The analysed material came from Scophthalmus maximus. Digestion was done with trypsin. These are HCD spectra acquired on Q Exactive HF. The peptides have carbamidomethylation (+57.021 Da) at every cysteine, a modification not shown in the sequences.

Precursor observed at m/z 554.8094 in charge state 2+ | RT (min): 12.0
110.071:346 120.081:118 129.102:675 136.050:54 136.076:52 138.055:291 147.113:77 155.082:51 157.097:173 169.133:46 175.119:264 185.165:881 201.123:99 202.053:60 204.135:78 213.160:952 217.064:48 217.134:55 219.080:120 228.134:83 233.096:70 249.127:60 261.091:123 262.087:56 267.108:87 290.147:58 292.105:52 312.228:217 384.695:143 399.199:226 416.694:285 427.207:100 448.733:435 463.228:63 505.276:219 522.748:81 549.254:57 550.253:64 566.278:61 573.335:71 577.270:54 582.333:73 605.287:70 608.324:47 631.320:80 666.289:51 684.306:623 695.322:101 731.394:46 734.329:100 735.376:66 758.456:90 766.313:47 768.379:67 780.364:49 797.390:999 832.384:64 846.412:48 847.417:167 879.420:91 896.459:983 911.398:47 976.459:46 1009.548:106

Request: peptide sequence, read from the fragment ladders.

Precursor: m/z 554.8094; charge: 2+; neutral mass: 1107.604 Da.

y ions: C-terminus first, starting mass water plus a proton (19.018):
y1 175.119: +156.101 = R
y2 290.147: +115.028 = D
y3 427.207: +137.060 = H
y5 684.306: +257.099 = a gap that may be A + W, or C(+57.02) + P, or E + Q (this step gives no order)
y6 797.390: +113.084 = L/I
y7 896.459: +99.069 = V
y8 1009.548: +113.089 = L/I
The last y ion falls 99.06 short of MH+, which corresponds to V

Reading the b ions from the N-terminus, with a proton (1.007) as the start:
b2 213.160: +212.153 = a gap that may be L/I + V (this step gives no order)
b3 312.228: +99.068 = V

What the steps support is VLVL(257.099 Da)HDR; they leave the rest open. Each L may be isoleucine.

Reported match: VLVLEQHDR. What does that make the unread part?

257.099 Da is EQ, whose residues add up to 257.101.
The whole peptide comes to 1107.604 Da, against 1107.604 measured.

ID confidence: very strong
Fragment annotation: y6 797.390, y7 896.459, b2 213.160, a2 185.165, y5 684.306, y7 2+ 448.733, immonium H 110.071, y1 175.119, y6 2+ 399.199, y8 2+ 505.276, b3 312.228, y8 1009.548, y3 427.207, y2 290.147, y5-H2O 666.289, y6-NH3 780.364